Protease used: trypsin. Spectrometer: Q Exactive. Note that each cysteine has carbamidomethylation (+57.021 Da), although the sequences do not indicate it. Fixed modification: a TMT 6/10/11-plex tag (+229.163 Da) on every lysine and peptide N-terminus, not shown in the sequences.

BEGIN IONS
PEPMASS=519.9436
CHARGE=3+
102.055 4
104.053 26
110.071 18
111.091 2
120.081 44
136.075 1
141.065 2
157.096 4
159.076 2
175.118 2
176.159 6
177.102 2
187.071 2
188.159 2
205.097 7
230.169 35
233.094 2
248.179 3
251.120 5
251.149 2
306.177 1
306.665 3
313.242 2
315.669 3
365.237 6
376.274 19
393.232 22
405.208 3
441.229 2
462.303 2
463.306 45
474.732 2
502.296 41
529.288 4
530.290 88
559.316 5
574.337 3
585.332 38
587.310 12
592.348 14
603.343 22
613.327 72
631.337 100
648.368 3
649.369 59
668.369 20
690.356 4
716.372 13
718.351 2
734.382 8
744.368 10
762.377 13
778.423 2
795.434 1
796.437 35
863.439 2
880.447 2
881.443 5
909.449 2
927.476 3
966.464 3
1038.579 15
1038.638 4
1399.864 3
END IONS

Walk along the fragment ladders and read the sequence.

The neutral mass is 1556.809 Da for the 3+ precursor at m/z 519.9436.

We read the y series from the C-terminus, starting from water plus a proton (19.018):
y1 376.274: +357.256 = K(+229.16)
y2 463.306: +87.032 = S
y3 592.348: +129.042 = E
y4 649.369: +57.021 = G
y5 796.437: +147.068 = F
y6 927.476: +131.039 = M
Between the last y ion and the whole peptide (MH+): 630.34 = residues not identified by this step

b ladder from the N-terminus, baseline proton = 1.007:
b1 393.232: +392.225 = Y with the terminal +229.16
b2 530.290: +137.058 = H
b3 631.337: +101.047 = T
b4 762.377: +131.040 = M
b5 909.449: +147.072 = F
b6 966.464: +57.015 = G
Spacing between the final b ion and MH+ minus water: 573.34 = residues not identified by this step

The matched peptide is YHTMFGESK, calculated mass 1556.806 Da.

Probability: 0.99
Labelled peaks: immonium E (102.055); immonium M (104.053); immonium H (110.071); immonium F (120.081); immonium Y (136.075); internal GE-CO (159.076); internal FG-CO (177.102); internal GE (187.071); internal FG (205.097); tag ion (230.169); internal TM (233.094); a_1 (365.237); y_1 (376.274); b_1 (393.232); y_2 (463.306); b_6-H2O 2+ (474.732); a_2 (502.296); b_2 (530.290); y_3-H2O (574.337); y_3 (592.348); a_3 (603.343); b_3-H2O (613.327); b_3 (631.337); y_4 (649.369); a_4 (734.382); b_4-H2O (744.368); b_4 (762.377); y_5-H2O (778.423); y_5 (796.437); b_5 (909.449); y_6 (927.476); b_6 (966.464)